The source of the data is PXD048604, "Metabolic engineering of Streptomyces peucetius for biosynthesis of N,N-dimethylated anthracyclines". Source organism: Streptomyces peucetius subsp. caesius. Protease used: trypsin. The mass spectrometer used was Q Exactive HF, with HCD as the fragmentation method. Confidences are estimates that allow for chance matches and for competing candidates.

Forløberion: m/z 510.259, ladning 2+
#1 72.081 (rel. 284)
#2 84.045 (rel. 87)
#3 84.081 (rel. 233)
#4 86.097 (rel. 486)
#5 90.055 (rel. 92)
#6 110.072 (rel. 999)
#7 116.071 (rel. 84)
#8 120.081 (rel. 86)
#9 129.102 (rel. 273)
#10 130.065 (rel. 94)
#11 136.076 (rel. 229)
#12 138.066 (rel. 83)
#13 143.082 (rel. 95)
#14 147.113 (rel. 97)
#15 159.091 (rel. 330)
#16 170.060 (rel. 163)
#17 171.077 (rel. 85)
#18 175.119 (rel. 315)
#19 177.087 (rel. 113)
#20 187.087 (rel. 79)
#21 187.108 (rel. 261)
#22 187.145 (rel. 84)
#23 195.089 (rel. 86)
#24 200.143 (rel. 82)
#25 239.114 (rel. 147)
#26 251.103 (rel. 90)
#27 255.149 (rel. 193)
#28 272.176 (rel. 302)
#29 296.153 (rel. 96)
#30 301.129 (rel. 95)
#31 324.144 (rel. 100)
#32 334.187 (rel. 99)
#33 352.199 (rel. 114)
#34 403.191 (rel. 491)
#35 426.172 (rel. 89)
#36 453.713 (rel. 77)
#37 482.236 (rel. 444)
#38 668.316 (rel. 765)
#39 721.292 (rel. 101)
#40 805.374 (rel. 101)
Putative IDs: {"LTHWGSYR": "99%"}
Modifications: none; Cleavages seen: 5 of 7; From protein: Tricorn protease homolog (OGH68_11550, A0ABY6I7V6); Position in protein: 82-89; Organism: Streptomyces peucetius; Neutral mass: 1018.503 Da; Order taken from the database: G5-Y7
Ions assigned: immonium L/I = 86.097; immonium H = 110.072; immonium Y = 136.076; immonium W = 159.091; y1+ = 175.119; a2+ = 187.145; int(TH) = 239.114; int(SY) = 251.103; int(HW-CO) = 296.153; int(HW) = 324.144; b3-H2O+ = 334.187; b3+ = 352.199; y6++ = 403.191; y7++ = 453.713; y4+ = 482.236; y5+ = 668.316; y6+ = 805.374